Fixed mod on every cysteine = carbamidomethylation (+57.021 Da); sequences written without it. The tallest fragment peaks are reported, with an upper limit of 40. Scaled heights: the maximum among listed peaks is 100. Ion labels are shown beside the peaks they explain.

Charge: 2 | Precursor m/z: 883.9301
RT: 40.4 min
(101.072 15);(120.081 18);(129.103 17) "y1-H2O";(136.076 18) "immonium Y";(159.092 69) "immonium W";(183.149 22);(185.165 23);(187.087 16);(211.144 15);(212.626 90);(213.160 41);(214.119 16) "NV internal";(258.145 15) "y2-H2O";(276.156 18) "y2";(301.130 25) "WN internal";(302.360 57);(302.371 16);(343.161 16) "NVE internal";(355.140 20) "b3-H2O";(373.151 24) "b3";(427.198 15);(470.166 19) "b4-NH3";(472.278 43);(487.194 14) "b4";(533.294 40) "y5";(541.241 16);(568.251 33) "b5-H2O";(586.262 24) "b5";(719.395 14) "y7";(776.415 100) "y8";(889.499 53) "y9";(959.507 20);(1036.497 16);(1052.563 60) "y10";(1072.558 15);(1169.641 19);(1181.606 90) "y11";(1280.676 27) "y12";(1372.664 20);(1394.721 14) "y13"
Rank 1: EGWNVEYIGSVSGIEK (fairly high)
Explained intensity: 60% | Bond coverage: 9 of 15 | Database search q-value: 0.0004 | Protein: UDP-N-acetylglucosamine--N-acetylmuramyl-(pentapeptide) pyrophosphoryl-undecaprenol N-acetylglucosamine transferase (murG, Q5ZXC4) | Measured neutral mass: 1765.846 Da | Order not shown by the fragments: E1-W3, S10-V11, S12-I14, E15-K16

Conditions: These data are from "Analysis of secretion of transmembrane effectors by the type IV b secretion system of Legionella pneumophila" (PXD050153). Species sampled: Legionella pneumophila. Digestion was done with trypsin. The mass spectrometer used was Q Exactive, with HCD as the fragmentation method.